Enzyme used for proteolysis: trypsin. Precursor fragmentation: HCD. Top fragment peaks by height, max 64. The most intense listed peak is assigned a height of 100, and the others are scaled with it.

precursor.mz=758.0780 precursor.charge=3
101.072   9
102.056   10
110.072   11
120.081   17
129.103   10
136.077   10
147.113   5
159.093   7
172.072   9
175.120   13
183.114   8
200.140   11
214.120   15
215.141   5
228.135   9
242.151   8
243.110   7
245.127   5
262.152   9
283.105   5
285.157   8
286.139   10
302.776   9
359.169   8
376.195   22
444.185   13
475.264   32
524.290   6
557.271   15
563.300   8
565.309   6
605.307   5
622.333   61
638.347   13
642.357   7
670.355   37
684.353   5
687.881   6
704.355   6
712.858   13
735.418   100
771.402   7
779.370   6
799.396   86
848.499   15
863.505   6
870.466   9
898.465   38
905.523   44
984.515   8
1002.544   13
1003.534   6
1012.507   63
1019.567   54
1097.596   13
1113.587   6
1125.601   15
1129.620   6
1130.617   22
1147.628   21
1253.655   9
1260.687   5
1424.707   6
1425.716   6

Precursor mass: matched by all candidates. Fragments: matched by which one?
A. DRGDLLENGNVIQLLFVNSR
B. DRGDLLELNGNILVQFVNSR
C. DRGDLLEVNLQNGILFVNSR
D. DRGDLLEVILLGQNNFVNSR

Answer: C (DRGDLLEVNLQNGILFVNSR).

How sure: 0.99
Fragment annotation:
101.07: immonium Q
102.06: immonium E
120.08: immonium F
172.07: NG internal
175.12: y1
200.14: NL-CO internal
214.12: VN internal
228.14: NL internal
242.15: LQ internal
243.11: QN internal
245.13: y2-NH3
262.15: y2
285.16: NGI internal
286.14: GDL internal
359.17: y3-NH3
376.20: y3
444.19: b4
475.26: y4
557.27: b5
563.30: b10(2+)
565.31: y10-H2O(2+)
605.31: y5-NH3
622.33: y5
642.36: a6
670.36: b6
684.35: b12(2+)
687.88: y12(2+)
704.36: b13-NH3(2+)
712.86: b13(2+)
735.42: y6
771.40: a7
799.40: b7
848.50: y7
870.47: a8
898.47: b8
905.52: y8
984.52: a9
1002.54: y9-NH3
1012.51: b9
1019.57: y9
1097.60: a10
1125.60: b10
1129.62: y10-H2O
1147.63: y10
1253.66: b11
1424.71: b13
1425.72: b13 M+1